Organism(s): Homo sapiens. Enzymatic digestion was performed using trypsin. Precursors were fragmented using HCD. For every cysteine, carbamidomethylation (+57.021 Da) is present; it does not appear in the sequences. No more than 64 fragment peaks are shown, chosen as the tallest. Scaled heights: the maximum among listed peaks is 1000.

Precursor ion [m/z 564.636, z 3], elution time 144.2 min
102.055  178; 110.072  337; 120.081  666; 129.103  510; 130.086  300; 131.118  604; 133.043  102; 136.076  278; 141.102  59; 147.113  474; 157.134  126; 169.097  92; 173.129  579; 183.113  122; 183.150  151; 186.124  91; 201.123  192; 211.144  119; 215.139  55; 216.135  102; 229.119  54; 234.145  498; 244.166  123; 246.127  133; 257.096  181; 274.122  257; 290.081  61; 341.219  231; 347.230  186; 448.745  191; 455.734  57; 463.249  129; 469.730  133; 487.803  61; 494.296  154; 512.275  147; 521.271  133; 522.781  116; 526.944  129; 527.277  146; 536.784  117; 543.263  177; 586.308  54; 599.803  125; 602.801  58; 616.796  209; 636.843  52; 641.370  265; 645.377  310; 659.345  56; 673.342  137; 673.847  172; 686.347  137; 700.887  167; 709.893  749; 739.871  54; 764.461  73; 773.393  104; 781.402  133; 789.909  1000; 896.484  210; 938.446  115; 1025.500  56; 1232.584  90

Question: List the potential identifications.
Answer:
1) LCEIERIHFFLSK 0.98

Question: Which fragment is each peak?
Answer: 147.113 y1 +K; 234.145 y2 +S; 347.230 y3 +L; 494.296 y4 +F; 641.370 y5 +F; 645.377 y10 2+; 709.893 y11 2+ +E; 789.909 y12 2+ +C; 526.944 y12 3+; 274.122 b2 +LC; 599.803 b9 2+; 673.342 b10 2+ +F; 773.393 b12 2+ +LS; 129.103 y1-H2O; 130.086 y1-NH3; 216.135 y2-H2O; 700.887 y11-H2O 2+; 781.402 y12-NH3 2+; 448.745 b7-H2O 2+; 246.127 a2; 173.129 internal LS-CO; 183.113 internal LS-H2O; 201.123 internal LS; 290.081 internal CE; 102.055 E immonium; 110.072 H immonium; 120.081 F immonium; 133.043 C(cam) immonium; 527.277 y12 3+ isotope; 673.847 b10 2+ isotope